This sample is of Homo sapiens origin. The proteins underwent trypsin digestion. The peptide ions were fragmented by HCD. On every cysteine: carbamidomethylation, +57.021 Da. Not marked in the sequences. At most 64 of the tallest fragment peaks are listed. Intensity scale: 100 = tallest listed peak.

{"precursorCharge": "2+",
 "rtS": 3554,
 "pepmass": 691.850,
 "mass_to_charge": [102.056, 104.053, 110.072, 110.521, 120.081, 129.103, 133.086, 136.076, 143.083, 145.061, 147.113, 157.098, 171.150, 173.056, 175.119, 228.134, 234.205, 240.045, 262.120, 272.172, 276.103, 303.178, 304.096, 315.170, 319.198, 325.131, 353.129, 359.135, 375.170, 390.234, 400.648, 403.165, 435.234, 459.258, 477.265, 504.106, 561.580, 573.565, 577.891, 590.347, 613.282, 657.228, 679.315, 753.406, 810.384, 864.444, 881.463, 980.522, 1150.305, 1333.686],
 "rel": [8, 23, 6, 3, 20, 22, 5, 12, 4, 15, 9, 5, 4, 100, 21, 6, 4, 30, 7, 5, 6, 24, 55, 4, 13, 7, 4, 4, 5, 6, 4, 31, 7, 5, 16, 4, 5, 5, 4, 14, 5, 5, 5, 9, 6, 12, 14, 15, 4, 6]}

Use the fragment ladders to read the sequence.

Precursor neutral mass is 1381.685 Da (m/z 691.850, charge state 2+).

The y series goes from the C-terminus, and its starting value is water plus a proton (19.018):
y1 147.113: +128.095 = K
y3 319.198: +172.085 = maybe A + T; order not shown
y4 390.234: +71.036 = A
y5 477.265: +87.031 = S
y6 590.347: +113.082 = L/I
y7 753.406: +163.059 = Y
y8 881.463: +128.057 = Q
From the end of the y ladder to the whole peptide (MH+): 501.23 = an unassigned stretch

b series, N-terminal residue first, counted from a proton (1.007):
b 173.056: +172.049 = maybe D + G; order not shown
b 304.096: +131.040 = M
b 403.165: +99.069 = V

b 403.165 plus y 881.463 differs from the neutral mass plus two protons by 99.07 = V

From these steps alone: [172.049]MVVQYLSA[172.085]K. Mass does not tell L from I, so L stands for either.

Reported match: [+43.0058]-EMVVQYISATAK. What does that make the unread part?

172.049 Da is [+43.0058]-E, whose residues add up to 172.048.
172.085 Da is TA, whose residues add up to 172.085.
Calculated mass 1381.691 Da; observed 1381.685 Da.

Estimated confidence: firm
Fragment assignments:
m/z 147.11: y1
m/z 319.20: y3
m/z 390.23: y4
m/z 477.27: y5
m/z 590.35: y6
m/z 753.41: y7
m/z 881.46: y8
m/z 173.06: b1
m/z 304.10: b2
m/z 403.17: b3
m/z 129.10: y1-H2O
m/z 459.26: y5-H2O
m/z 864.44: y8-NH3
m/z 145.06: a1
m/z 276.10: a2
m/z 375.17: a3
m/z 228.13: int. VQ
m/z 102.06: imm(E)
m/z 104.05: imm(M)
m/z 136.08: imm(Y)